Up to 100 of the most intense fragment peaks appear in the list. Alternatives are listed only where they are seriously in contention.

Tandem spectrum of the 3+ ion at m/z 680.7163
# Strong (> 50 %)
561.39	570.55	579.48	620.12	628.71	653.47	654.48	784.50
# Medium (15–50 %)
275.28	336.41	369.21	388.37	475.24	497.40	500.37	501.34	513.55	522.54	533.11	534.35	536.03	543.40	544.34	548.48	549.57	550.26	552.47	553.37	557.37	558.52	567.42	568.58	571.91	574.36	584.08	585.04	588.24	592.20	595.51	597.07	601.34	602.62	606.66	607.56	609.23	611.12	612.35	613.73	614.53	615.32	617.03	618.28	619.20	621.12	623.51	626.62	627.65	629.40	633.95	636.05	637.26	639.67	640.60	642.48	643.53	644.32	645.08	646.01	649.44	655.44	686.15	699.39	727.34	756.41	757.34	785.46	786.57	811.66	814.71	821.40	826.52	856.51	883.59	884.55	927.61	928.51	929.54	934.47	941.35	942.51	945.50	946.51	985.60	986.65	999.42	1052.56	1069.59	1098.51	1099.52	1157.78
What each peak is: -
Call: no reliable match
Measured neutral mass: 2039.127 Da

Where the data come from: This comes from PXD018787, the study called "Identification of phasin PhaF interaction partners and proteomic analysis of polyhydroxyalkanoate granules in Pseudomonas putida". In terms of species, the sample is from Pseudomonas putida KT2440. Sample details: strain: KT2440; material: PHA granules; medium: M63 nitrogen-limited minimal medium with 15 mM sodium octanoate; time: 24 hours; extract: sucrose gradient granule isolation. Proteolytic enzyme: trypsin. Setup: LTQ Orbitrap Velos, CID. The fragment scans are low resolution (about ±0.5 m/z).